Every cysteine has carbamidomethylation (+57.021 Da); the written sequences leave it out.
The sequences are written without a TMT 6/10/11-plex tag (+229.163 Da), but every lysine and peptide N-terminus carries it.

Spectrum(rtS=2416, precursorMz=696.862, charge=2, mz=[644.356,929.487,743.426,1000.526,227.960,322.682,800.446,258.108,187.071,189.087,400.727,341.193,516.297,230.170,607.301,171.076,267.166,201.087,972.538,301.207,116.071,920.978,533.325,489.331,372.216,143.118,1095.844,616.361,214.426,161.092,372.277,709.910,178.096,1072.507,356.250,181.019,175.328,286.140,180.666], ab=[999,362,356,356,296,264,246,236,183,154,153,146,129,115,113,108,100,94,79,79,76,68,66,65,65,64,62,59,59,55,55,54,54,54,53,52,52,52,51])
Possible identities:
* ATNQVGEAVSTS (0.99)
Mods: only the fixed ones | Cleavages seen: 7 of 11 | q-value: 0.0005 | From protein: Titin (sls, Q9I7U4) | Protein positions: 2699-2710 | Protein's organism: Drosophila melanogaster | Peptide ends: one end was not made by the enzyme | Stretches of unproven order: T2-N3, V9-S12
What each peak is:
644.356,b4
929.487,b7
743.426,b5
1000.526,b8
800.446,b6
258.108,int(GEA)
187.071,int(GE)
189.087,y2-18
516.297,b3
230.170,cleaved tag
201.087,int(EA)
301.207,b1
616.361,a4
286.140,int(VGE)

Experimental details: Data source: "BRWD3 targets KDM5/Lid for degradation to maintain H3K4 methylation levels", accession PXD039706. The sample is from Drosophila melanogaster. Sample conditions: material: embryos; time: 18-24 h after egg laying; extract: anti-HA immunoprecipitation; mixed conditions: BRWD3-HA IP and Oregon-R control IP, 3 replicates each. Digestion enzyme: trypsin. Which instrument and fragmentation? Orbitrap Fusion and HCD.